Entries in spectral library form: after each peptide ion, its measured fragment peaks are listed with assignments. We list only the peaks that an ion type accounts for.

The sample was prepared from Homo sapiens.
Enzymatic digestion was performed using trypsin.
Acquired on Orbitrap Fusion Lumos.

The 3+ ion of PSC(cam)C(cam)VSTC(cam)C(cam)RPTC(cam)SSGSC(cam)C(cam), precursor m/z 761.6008
133.043/53 [imm. C(cam)]  157.097/4 [a2]  179.048/100 [y1]  185.092/7 [b2]  199.107/3 [internal PT]  248.070/14 [internal SC(cam)]  321.068/22 [y2-H2O]  327.112/13 [b3-H2O]
339.079/67 [y2]  345.122/10 [b3]  408.101/4 [y3-H2O]  420.135/6 [internal C(cam)C(cam)V]  426.111/6 [y3]  477.158/5 [a4]  483.132/4 [y4]  505.153/15 [b4]
576.228/6 [a5]  604.222/13 [b5]  634.736/9 [b10²⁺]  691.254/7 [b6]  733.787/6 [b12²⁺]  813.803/4 [b13²⁺]  857.319/6 [b14²⁺]  891.829/4 [b15-H2O²⁺]
900.834/4 [b15²⁺]  929.343/4 [b16²⁺]  963.855/10 [b17-H2O²⁺]  972.863/8 [b17²⁺]  1015.333/4 [y9]  1268.463/5 [b10]
Estimated confidence: near certain